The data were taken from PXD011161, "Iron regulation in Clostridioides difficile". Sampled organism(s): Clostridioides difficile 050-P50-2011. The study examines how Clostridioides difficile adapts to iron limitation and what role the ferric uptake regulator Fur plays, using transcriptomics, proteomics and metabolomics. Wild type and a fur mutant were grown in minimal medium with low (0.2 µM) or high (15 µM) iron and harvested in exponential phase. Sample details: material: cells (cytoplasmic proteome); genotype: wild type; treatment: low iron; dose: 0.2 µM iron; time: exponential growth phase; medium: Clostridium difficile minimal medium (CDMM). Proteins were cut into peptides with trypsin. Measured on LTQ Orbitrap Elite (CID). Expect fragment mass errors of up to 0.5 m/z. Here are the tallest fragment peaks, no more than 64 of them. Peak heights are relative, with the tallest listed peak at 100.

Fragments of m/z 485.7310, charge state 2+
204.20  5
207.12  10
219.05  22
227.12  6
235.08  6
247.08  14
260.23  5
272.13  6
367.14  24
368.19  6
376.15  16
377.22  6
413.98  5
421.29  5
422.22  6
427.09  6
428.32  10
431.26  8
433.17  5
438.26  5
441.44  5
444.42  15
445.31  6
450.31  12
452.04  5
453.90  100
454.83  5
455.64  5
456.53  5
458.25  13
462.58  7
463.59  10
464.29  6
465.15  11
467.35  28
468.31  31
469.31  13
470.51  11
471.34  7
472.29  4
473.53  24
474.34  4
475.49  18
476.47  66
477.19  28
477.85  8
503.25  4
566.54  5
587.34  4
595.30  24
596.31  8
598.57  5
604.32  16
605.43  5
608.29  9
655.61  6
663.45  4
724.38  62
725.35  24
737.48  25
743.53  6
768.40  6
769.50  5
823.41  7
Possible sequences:
1. M(ox)VEIDYGK	high
Mods: oxidation on M1
Error: -0.3 ppm
Matched intensity: 38%
Backbone bonds with an ion: 5 of 7
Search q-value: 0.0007
Residues whose order the peaks leave open: I4-D5, G7-K8
Ion assignments: 476.47 (p-H2O^2), 724.38 (y6), 595.30 (y5), 367.14 (y3), 725.35 (y6 iso1), 219.05 (a2), 376.15 (b3), 604.32 (b5), 247.08 (b2), 465.15 (y4-NH3), 596.31 (y5 iso1), 823.41 (y7), 464.29 (y4-H2O), 368.19 (y3 iso1), 377.22 (b3 iso1), 204.20 (y2), 605.43 (b5 iso1)